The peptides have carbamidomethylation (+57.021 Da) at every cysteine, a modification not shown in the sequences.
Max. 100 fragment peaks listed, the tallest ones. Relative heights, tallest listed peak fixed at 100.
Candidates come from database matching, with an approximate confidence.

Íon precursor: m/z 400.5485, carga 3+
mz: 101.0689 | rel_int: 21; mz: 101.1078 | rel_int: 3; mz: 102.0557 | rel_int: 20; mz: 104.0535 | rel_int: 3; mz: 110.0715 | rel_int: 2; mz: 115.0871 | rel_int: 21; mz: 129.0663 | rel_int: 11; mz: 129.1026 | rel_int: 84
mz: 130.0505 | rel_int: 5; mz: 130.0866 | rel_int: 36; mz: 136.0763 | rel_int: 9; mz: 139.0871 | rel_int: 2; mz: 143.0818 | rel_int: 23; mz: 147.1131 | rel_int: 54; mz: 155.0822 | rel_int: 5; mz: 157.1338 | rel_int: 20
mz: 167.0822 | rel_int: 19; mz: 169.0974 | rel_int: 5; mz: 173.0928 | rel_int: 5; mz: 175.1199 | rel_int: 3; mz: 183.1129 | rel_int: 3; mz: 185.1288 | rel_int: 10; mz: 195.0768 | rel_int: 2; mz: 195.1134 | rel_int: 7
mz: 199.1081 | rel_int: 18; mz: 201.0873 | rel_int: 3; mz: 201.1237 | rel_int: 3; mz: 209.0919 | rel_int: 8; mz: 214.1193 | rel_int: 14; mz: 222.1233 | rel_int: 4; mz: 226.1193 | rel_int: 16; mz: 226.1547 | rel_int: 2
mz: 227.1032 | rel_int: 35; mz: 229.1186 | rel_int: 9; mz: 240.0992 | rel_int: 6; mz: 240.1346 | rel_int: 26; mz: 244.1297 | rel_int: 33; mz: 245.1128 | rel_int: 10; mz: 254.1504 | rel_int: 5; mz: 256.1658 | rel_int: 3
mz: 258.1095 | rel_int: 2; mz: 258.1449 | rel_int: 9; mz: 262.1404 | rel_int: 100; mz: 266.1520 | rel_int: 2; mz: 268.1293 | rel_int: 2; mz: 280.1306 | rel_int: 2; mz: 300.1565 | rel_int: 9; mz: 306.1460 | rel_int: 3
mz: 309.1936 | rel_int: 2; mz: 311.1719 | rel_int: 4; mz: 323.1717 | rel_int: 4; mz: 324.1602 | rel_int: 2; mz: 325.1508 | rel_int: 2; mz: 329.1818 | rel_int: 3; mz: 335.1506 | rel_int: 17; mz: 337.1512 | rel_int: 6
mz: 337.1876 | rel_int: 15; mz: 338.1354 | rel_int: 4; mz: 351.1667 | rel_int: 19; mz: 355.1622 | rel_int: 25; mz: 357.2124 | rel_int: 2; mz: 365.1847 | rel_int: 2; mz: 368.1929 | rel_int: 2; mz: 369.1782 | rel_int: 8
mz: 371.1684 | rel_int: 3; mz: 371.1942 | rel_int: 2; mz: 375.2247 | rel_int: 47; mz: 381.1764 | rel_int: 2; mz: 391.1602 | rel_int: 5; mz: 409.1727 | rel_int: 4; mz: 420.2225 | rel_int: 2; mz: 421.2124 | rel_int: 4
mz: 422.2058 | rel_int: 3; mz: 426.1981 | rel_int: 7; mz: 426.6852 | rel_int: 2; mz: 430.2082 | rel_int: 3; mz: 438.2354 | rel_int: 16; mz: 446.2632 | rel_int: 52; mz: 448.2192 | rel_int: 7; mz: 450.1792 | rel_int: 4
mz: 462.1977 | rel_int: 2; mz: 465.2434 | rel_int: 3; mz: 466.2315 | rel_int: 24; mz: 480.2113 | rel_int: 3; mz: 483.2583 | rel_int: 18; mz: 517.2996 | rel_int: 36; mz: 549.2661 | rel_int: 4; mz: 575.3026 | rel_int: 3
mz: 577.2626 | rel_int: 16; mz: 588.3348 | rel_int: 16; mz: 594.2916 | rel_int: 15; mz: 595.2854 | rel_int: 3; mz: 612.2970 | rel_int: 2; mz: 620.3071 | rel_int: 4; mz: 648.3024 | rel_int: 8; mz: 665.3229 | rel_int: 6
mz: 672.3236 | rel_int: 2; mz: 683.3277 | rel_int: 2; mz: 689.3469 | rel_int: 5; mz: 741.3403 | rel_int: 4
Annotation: 147.1131 (y(1)+ +K), 262.1404 (y(2)+ +D), 375.2247 (y(3)+ +L), 446.2632 (y(4)+ +A), 517.2996 (y(5)+ +A), 588.3348 (y(6)+ +A), 258.1449 (b(2)+ +EK), 612.2970 (b(5)+ +PEQ), 129.1026 (y(1)-H2O+), 130.0866 (y(1)-NH3+), 244.1297 (y(2)-H2O+), 245.1128 (y(2)-NH3+), 357.2124 (y(3)-H2O+), 240.1346 (b(2)-H2O+), 337.1876 (b(3)-H2O+), 169.0974 (b(3)-H2O++), 466.2315 (b(4)-H2O+), 594.2916 (b(5)-H2O+), 665.3229 (b(6)-H2O+), 369.1782 (b(7)-NH3++), 102.0557 (a(1)+), 115.0871 (int. AA-CO), 143.0818 (int. AA), 157.1338 (int. AL-CO), 185.1288 (int. AL), 199.1081 (int. PE-CO), 201.1237 (int. LD-CO), 209.0919 (int. PE-H2O), 214.1193 (int. AAA), 226.1547 (int. KP), 227.1032 (int. PE), 229.1186 (int. LD), 240.0992 (int. EQ-H2O), 256.1658 (int. AAL), 258.1095 (int. EQ), 300.1565 (int. ALD), 337.1512 (int. PEQ-H2O), 355.1622 (int. PEQ), 371.1942 (int. AALD), 426.1981 (int. PEQA), 483.2583 (int. KPEQ), 101.1078 (imm. K)
Interpretation: EKPEQAAALDK
Estimated confidence: 0.99
Elemental formula: C51H86N14O19
Calculated mass: 1198.6194 Da
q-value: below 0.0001
Protein match: Lipoprotein (HMPREF9195_01444, A0AA87NQL0)
Location: 241-251

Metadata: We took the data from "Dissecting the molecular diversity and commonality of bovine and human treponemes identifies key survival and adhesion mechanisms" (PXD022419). Sample details: material: cell pellet. The sample was digested using trypsin. Spectrometer: Q Exactive.